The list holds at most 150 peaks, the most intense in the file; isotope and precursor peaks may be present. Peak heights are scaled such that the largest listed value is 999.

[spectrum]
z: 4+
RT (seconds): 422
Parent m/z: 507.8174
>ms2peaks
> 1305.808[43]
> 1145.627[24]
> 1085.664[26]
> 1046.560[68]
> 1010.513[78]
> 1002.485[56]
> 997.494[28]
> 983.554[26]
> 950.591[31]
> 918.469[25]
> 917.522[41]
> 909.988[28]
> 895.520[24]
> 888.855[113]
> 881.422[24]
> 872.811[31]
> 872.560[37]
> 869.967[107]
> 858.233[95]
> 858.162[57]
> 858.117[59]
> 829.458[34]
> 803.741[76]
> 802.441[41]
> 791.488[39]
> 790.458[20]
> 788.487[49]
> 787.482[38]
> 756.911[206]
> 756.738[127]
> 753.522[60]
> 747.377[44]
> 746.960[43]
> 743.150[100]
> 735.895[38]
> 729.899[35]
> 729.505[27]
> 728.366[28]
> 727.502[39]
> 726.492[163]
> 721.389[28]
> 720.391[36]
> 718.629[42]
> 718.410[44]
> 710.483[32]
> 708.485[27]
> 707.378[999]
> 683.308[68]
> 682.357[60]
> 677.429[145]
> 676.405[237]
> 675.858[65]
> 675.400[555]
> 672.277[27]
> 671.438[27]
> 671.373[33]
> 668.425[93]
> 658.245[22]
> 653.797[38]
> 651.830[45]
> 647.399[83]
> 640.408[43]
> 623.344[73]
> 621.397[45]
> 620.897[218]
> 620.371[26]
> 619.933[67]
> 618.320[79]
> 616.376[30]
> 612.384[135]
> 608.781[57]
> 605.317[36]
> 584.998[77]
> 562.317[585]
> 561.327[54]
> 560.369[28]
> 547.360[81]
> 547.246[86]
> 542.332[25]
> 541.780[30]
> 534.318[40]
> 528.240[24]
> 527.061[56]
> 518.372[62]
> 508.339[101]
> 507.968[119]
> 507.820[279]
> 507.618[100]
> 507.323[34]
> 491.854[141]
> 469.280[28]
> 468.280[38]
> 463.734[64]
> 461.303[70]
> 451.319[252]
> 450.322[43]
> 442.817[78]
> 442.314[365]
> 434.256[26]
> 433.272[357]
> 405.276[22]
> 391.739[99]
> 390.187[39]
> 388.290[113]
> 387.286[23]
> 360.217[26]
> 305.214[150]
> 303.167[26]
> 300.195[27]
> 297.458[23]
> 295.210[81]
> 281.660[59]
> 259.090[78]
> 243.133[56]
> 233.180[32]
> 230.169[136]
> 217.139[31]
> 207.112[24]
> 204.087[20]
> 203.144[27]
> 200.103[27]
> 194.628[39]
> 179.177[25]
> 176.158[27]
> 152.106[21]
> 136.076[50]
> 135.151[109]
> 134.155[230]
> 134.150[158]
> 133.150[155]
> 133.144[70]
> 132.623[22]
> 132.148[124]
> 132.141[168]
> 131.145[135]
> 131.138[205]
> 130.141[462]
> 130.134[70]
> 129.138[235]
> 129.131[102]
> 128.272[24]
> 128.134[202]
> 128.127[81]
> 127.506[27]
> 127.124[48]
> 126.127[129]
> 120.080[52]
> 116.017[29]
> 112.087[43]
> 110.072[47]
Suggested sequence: (tmtpro)-QELLEEVK(tmtpro)K(tmtpro), probability 0.99
PTMs: a TMTpro tag on the N-terminus, a TMTpro tag on K8 and a TMTpro tag on K9
Monoisotopic mass: 2027.2448 Da
Mass error: -2.1 ppm
Intensity explained: 52%
Bonds covered: 8 of 8
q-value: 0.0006
Protein match: Vasodilator-stimulated phosphoprotein (VASP, P50552)
Species: Homo sapiens
Measured neutral mass: 2027.240 Da
Residues whose order the peaks leave open: none
Identified fragments:
m/z 126.127: reporter
m/z 127.124: reporter
m/z 128.127: reporter
m/z 128.134: reporter
m/z 129.131: reporter
m/z 129.138: reporter
m/z 130.134: reporter
m/z 130.141: reporter
m/z 131.138: reporter
m/z 131.145: reporter
m/z 132.141: reporter
m/z 132.148: reporter
m/z 133.144: reporter
m/z 133.150: reporter
m/z 134.150: reporter
m/z 134.155: reporter
m/z 135.151: reporter
m/z 295.210: y2^3+
m/z 305.214: whole tag
m/z 405.276: a1
m/z 433.272: b1
m/z 442.314: y2^2+
m/z 442.817: y2^2+ 13C
m/z 451.319: y1
m/z 491.854: y3^2+
m/z 507.820: p^4+
m/z 534.318: a2
m/z 547.360: y4-18^2+
m/z 562.317: b2
m/z 612.384: y5-17^2+
m/z 620.897: y5^2+
m/z 621.397: y5^2+ 13C
m/z 647.399: a3
m/z 668.425: y6-18^2+
m/z 675.400: b3
m/z 676.405: b3 13C
m/z 677.429: y6^2+
m/z 788.487: b4
m/z 790.458: internal EEVK(tmtpro)
m/z 917.522: b5
m/z 1046.560: b6
m/z 1145.627: b7

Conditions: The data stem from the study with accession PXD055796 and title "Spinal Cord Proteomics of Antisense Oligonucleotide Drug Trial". The sample is from Homo sapiens. Recorded for this sample: run type: fraction series; material: spinal cord tissue; extract: high-pH reversed-phase peptide fraction; fraction: 87. Cleaved with trypsin. Note that the data were acquired on Orbitrap Astral with HCD fragmentation.